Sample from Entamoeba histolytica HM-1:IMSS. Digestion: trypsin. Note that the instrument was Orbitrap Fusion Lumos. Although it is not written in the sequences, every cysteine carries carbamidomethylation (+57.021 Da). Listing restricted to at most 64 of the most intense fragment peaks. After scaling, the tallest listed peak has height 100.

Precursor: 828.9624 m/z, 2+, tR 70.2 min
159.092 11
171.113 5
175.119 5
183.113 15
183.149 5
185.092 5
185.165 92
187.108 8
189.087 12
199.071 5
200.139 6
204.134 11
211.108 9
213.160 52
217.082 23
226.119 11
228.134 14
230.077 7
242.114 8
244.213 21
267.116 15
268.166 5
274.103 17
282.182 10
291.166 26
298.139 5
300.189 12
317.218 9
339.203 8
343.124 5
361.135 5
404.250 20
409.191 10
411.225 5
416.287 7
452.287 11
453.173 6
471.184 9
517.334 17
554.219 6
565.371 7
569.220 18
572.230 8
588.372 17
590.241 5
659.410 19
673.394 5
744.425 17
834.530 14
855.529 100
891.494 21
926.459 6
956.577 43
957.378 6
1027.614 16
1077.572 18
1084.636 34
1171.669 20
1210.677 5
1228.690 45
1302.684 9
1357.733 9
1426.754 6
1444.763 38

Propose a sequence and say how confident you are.
* IVSEGSGATPVAALLSGK (99%)

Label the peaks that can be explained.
[(171.113, "int VA"), (185.165, "a2"), (187.108, "y2-NH3"), (189.087, "int SE-CO"), (199.071, "int SE-H2O"), (204.134, "y2"), (213.160, "b2"), (217.082, "int SE"), (268.166, "int PVA"), (274.103, "int SEG"), (282.182, "b3-H2O"), (291.166, "y3"), (300.189, "b3"), (339.203, "int PVAA"), (361.135, "int SEGS"), (404.250, "y4"), (411.225, "b4-H2O"), (452.287, "int PVAAL"), (517.334, "y5"), (565.371, "int PVAALL"), (588.372, "y6"), (659.410, "y7"), (855.529, "y9"), (956.577, "y10"), (1027.614, "y11"), (1084.636, "y12"), (1171.669, "y13"), (1210.677, "y14-H2O"), (1228.690, "y14"), (1357.733, "y15"), (1426.754, "y16-H2O"), (1444.763, "y16")]

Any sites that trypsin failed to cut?
None were missed.

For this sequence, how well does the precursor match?
Referenced to the computed m/z of 828.9620, the error is +0.5 ppm.